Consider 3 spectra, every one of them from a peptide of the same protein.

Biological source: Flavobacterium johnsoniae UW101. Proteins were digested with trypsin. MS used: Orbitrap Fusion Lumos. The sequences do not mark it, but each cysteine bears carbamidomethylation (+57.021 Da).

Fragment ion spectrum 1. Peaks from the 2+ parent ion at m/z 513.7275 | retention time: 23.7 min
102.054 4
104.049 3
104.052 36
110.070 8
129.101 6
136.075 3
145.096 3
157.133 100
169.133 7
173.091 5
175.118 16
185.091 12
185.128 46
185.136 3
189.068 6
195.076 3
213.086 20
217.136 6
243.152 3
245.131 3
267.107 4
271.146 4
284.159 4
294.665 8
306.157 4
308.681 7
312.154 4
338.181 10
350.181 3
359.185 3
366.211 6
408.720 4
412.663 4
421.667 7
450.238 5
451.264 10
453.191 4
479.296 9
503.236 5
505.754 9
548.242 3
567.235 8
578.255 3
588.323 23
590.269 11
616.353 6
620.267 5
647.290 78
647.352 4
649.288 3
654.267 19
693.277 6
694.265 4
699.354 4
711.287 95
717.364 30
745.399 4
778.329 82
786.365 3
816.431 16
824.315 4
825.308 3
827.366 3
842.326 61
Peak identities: y1 +R = 175.118, y2 +M = 306.157, y3 +M[+15.9949] = 453.191, y4 +N = 567.235, y5 +S = 654.267, y6 +G = 711.287, y7 +M = 842.326, y7^2 = 421.667, b2 +AL = 185.128, y4-CH4SO = 503.236, y5-CH4SO = 590.269, y6-CH4SO = 647.290, y6-H2O = 693.277, y6-NH3 = 694.265, y7-CH4SO = 778.329, y7-H2O = 824.315, y7-NH3 = 825.308, y7-H2O^2 = 412.663, a2 = 157.133, internal MG = 189.068, internal LM-CO = 217.136, internal LM = 245.131, immonium M = 104.052
Putative IDs:
1. ALMGSNM[+15.9949]MR 0.90
2. ALMGSNMM[+15.9949]R 0.05
Localization is not certain.

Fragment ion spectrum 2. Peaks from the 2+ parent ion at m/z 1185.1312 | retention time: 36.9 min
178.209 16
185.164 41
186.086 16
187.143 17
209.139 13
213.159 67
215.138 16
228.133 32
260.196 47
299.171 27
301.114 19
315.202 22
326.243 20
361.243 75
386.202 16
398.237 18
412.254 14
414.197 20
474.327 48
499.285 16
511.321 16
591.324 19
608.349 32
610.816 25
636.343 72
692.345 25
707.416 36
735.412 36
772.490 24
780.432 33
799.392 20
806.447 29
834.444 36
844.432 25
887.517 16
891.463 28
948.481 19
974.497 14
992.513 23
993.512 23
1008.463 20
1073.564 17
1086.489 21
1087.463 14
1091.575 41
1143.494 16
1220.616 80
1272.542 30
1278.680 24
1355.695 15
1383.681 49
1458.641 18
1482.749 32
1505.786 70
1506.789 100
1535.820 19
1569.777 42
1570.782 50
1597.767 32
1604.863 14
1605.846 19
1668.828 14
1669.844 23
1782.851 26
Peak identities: y2 +IK = 260.196, y3 +T = 361.243, y4 +I = 474.327, y7 +ANI = 772.490, y8 +D = 887.517, y11 +EYV = 1278.680, y14 +GTV = 1535.820, b2 +VL = 213.159, b3 +I = 326.243, b5 +NA = 511.321, b8 +EGH = 834.444, b9 +G = 891.463, b10 +T = 992.513, b11 +V = 1091.575, b12 +E = 1220.616, b12^2 = 610.816, b13 +Y = 1383.681, b13^2 = 692.345, b14 +V = 1482.749, b15 +D = 1597.767, b15^2 = 799.392, b16 +A = 1668.828, b17 +N = 1782.851, b18^2 +I = 948.481, b10-H2O = 974.497, b11-H2O = 1073.564, a2 = 185.164, a8 = 806.447, a13 = 1355.695, a15 = 1569.777, internal NA = 186.086, internal IT-CO = 187.143, internal IT = 215.138, internal IN = 228.133, internal INA = 299.171, internal DAN = 301.114, internal LINA = 412.254, internal DANI = 414.197, b10 M+1 = 993.512, a15 M+1 = 1570.782, b16 M+1 = 1669.844
Putative IDs:
1. VLINAEGHGTVEYVDANIITIK 0.99
Likely co-fragmented peptide: GITNLHVPSDVIVDASM[+15.9949]PAM[+15.9949]IR, charge 2, m/z 1184.59; its peaks: b4 = 386.202, b5 = 499.285, b6 = 636.343, b7 = 735.412

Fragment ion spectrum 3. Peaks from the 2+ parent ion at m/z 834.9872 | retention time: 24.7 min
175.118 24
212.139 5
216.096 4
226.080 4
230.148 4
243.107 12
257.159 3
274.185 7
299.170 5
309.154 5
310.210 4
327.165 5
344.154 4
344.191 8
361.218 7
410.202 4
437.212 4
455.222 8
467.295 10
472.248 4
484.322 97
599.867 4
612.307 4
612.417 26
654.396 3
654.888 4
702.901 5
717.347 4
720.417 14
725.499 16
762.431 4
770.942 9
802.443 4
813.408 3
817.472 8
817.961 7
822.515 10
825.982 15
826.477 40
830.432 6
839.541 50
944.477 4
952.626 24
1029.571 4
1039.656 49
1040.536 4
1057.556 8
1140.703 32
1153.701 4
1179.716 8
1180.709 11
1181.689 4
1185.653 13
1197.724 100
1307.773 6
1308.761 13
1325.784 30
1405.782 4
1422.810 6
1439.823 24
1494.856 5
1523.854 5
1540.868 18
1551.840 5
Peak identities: y1 +R = 175.118, y2 +V = 274.185, y4 +PI = 484.322, y5 +K = 612.417, y6 +L = 725.499, y7 +N = 839.541, y8 +I = 952.626, y9 +S = 1039.656, y10 +T = 1140.703, y11 +G = 1197.724, y12 +Q = 1325.784, y13 +N = 1439.823, y13^2 = 720.417, y14 +T = 1540.868, y14^2 = 770.942, b2 +KT = 230.148, b3 +N = 344.191, b4 +Q = 472.248, b7 +GTS = 717.347, b8 +I = 830.432, b9 +N = 944.477, b10 +L = 1057.556, b11 +K = 1185.653, b14 +PIV = 1494.856, y2-NH3 = 257.159, y4-NH3 = 467.295, y7-NH3 = 822.515, y11-H2O = 1179.716, y12-H2O = 1307.773, y12-NH3 = 1308.761, y12-H2O^2 = 654.396, y13-NH3 = 1422.810, y14-NH3 = 1523.854, y14-NH3^2 = 762.431, b2-H2O = 212.139, b3-NH3 = 327.165, b4-NH3 = 455.222, b6-H2O = 612.307, b8-NH3 = 813.408, b10-NH3 = 1040.536, a8 = 802.443, p-H2O^2 = 825.982, p-NH3^2 = 826.477, internal TN = 216.096, internal NQ = 243.107, internal PIV = 310.210, internal TNQ = 344.154, y11-H2O M+1 = 1180.709
Putative IDs:
1. KTNQGTSINLKPIVR 0.99

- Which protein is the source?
  DNA-directed RNA polymerase subunit beta (rpoB, A5FIJ3).

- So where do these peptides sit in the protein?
  ALMGSNMMR (641-649), VLINAEGHGTVEYVDANIITIK (676-697), KTNQGTSINLKPIVR (723-737).

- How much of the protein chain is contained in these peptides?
  Covered residues: 46/1270 (4%).